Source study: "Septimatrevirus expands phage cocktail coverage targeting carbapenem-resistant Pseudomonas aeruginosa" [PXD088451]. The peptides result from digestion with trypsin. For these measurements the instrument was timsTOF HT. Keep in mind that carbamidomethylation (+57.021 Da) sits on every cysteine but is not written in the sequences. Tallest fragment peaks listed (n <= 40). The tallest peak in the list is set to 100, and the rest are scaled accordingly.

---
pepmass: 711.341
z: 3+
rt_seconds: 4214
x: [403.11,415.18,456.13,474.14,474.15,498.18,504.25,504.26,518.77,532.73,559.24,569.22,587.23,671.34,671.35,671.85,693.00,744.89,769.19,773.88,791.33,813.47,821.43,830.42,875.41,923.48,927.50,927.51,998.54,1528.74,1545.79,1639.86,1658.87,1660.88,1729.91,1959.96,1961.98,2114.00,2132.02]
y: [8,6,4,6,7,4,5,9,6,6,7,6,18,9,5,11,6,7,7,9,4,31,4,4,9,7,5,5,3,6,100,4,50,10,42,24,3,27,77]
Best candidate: GDN[Deamidated]DALGFANSAANPLVHYGK
Est. probability: 90%
Close rivals: none close
Theoretical neutral mass: 2130.9970 Da
Bond coverage: 10 of 20
Precursor neutral mass: 2131.001 Da
Order not fixed by the main ion series: G1-D2, N3-D4, A9-A12, P15-V17, H18-K21
Fragment matches: 504.25 y(4); 813.47 y(7); 927.51 y(8); 998.54 y(9); 671.35 y(13)++; 744.89 y(14)++; 1545.79 y(15); 1658.87 y(16); 1729.91 y(17); 1959.96 y(19); 403.11 b(4); 474.15 b(5); 587.23 b(6); 791.33 b(8); 1528.74 y(15)-NH3; 821.43 y(16)-NH3++; 456.13 b(5)-H2O; 569.22 b(6)-H2O; 2132.02 precursor; 415.18 int. N[Deamidated]DAL